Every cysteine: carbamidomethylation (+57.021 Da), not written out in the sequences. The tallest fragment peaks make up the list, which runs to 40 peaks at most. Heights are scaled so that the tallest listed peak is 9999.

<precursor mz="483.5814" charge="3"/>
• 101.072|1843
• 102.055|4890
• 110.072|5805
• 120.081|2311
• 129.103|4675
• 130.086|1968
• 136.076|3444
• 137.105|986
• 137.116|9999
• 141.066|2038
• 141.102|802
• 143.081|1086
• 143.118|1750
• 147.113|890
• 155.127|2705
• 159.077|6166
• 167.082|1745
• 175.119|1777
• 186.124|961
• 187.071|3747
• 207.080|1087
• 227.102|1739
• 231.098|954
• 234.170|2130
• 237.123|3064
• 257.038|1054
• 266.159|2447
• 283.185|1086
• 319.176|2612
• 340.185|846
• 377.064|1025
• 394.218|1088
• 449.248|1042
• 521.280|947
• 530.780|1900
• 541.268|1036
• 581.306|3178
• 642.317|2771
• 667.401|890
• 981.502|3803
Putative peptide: M[Oxidation]SPK[Label:13C(6)15N(2)]PELTEEQK[Label:13C(6)15N(2)]
Match confidence: 80%
Also possible: other [20%]
Peak assignments:
ion	m/z
imm(Q)	101.072
imm(E)	102.055
y1-H2O+	137.116
y1+	155.127
a2+	207.080
y2-NH3+	266.159
y2+	283.185
y3-H2O+	394.218
y4+	541.268
y5+	642.317
y8+	981.502

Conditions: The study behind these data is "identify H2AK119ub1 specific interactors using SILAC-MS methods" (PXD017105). This sample is of Homo sapiens origin. The proteins underwent trypsin digestion. Peptides were fragmented with HCD and the spectra were recorded on Q Exactive.